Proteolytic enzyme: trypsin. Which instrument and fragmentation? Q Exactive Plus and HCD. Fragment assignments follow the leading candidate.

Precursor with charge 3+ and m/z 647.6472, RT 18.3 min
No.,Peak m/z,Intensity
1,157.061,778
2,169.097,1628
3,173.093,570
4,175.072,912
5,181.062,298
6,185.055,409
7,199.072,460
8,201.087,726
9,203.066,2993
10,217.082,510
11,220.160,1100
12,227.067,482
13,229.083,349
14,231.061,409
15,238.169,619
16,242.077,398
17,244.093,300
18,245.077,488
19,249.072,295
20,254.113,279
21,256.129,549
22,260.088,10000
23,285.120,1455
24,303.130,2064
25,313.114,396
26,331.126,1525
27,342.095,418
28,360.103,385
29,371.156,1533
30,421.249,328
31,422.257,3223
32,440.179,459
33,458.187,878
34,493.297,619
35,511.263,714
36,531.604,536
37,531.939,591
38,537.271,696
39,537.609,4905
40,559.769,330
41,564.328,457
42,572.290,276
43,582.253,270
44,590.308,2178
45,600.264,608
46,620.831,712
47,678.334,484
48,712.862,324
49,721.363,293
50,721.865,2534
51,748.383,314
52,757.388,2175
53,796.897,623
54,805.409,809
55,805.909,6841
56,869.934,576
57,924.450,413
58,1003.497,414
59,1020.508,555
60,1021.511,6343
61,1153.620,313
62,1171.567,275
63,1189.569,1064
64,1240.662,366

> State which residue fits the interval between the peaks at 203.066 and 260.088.
The distance between the peaks is 57.022, which fits the residue mass of glycine (G), 57.021.

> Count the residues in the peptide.
Residues: 21.

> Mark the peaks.
m/z 238.169: y2 +SK(+4.03)
m/z 422.257: y4 +PS
m/z 493.297: y5 +A
m/z 564.328: y6 +A
m/z 924.450: y10
m/z 1021.511: y11 +P
m/z 511.263: y11²⁺
m/z 1153.620: y12 +K(+4.03)
m/z 1240.662: y13 +S
m/z 620.831: y13²⁺
m/z 721.865: y15²⁺ +SD
m/z 757.388: y16²⁺ +A
m/z 805.909: y17²⁺ +P
m/z 869.934: y19²⁺ +GA
m/z 203.066: b2 +SD
m/z 260.088: b3 +G
m/z 331.126: b4 +A
m/z 220.160: y2-H2O
m/z 1003.497: y11-H2O
m/z 712.862: y15-H2O²⁺
m/z 748.383: y16-H2O²⁺
m/z 796.897: y17-H2O²⁺
m/z 185.055: b2-H2O
m/z 242.077: b3-H2O
m/z 313.114: b4-H2O
m/z 175.072: a2
m/z 303.130: a4
m/z 169.097: internal AP
m/z 173.093: internal EA-CO
m/z 199.072: internal SE-H2O
m/z 201.087: internal EA
m/z 217.082: internal SE
m/z 244.093: internal DGA
m/z 256.129: internal PAS
m/z 371.156: internal PASD
m/z 458.187: internal PASDS
m/z 590.308: internal PASDSK(+4.03)

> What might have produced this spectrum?
1. SDGAPASDSK(+4.03)PGSSEAAPSSK(+4.03)	99%

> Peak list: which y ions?
y2, y4, y5, y6, y10, y11, y12, y13, y15, y16, y17 and y19.

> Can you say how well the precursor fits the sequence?
Compared with the calculated m/z (647.6476), the error amounts to -0.7 ppm.